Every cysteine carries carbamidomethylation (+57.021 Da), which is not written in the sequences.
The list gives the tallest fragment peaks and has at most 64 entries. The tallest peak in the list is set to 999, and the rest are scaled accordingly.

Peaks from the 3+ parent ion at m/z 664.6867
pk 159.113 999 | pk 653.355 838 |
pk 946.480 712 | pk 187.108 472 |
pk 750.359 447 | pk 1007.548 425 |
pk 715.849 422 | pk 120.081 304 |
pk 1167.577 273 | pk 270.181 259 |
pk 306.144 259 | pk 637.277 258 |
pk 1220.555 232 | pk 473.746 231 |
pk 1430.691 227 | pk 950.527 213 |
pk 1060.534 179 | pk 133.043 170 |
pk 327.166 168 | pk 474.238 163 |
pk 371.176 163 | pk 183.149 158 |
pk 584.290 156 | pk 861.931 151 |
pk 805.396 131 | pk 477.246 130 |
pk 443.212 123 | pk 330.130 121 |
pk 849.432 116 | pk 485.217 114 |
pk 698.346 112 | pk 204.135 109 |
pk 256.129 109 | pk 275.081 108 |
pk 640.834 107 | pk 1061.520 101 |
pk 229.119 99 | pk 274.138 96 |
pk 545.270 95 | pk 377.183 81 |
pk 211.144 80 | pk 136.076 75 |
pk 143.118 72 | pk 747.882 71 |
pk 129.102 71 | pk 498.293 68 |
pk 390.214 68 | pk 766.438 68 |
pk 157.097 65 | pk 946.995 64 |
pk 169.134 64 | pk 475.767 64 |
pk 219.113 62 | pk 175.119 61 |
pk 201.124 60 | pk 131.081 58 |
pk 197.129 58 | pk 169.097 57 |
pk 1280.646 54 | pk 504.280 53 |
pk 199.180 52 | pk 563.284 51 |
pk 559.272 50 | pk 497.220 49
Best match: VGILDVDLCGPSIPHMLR, 99%
Modifications: only the fixed ones; Molecular formula: C87H146N24O25S2; Precursor mass error: +2.5 ppm; Matched intensity: 33%; Organism: Mus musculus; Measured neutral mass: 1991.038 Da
Peak assignments: 175.119: y1, 653.355: y5, 766.438: y6, 950.527: y8, 475.767: y8++, 1007.548: y9, 504.280: y9++, 1167.577: y10, 584.290: y10++, 1280.646: y11, 640.834: y11++, 698.346: y12++, 747.882: y13++, 805.396: y14++, 861.931: y15++, 946.995: y17++, 157.097: b2, 270.181: b3, 498.293: b5, 129.102: a2, 330.130: internal DVD, 443.212: internal LDVD, 133.043: imm(C(cam))
Probably mixed in: SVSAFAPICNPVLCSWGK (3+), giving 187.108: b2, 204.135: y2, 274.138: b3, 390.214: y3, 477.246: y4, 563.284: b6, 637.277: y5, 750.359: y6, 849.432: y7, 946.480: y8, 1220.555: y10, 1430.691: y12

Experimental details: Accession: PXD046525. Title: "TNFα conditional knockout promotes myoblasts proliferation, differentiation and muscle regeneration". Sample: Mus musculus. Recorded for this sample: material: primary myoblasts; genotype: floxed control (Tnf flox); time: 2 days differentiation; extract: cytoplasmic protein fraction. Digestion: trypsin. Acquisition details: instrument Orbitrap Exploris 480, fragmentation HCD.